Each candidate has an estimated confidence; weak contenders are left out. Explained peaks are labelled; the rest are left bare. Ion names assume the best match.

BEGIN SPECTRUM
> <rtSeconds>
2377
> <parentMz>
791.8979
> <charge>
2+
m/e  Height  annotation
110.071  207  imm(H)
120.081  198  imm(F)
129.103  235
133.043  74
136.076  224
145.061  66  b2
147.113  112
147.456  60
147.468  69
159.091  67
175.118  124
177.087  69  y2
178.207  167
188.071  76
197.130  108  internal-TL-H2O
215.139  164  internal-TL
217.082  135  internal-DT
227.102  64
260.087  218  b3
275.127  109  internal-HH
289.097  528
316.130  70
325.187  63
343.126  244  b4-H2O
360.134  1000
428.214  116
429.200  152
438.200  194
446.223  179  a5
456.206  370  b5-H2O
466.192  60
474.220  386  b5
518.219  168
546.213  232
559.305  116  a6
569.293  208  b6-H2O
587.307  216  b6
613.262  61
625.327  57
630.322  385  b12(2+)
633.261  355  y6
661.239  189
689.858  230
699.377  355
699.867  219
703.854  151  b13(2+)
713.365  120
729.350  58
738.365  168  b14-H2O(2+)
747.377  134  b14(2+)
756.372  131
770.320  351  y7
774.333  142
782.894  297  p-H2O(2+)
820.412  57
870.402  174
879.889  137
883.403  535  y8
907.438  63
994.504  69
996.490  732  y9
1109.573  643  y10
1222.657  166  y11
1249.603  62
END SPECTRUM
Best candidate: SGDTLLLLHHGDFSA, 99%
Molecular formula: C70H107N19O23; Calculated monoisotopic mass: 1581.7787 Da; Error: +1.6 ppm; Matched intensity: 54%; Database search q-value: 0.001; Observed mass: 1581.781 Da

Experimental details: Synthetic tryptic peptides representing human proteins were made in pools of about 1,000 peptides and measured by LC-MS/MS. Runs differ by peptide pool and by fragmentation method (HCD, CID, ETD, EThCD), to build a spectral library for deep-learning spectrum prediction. The sample: run type: standard; material: synthetic tryptic peptide pool. Precursors were fragmented using HCD; instrument: Orbitrap Fusion ETD. Sample: chemically synthesised peptides.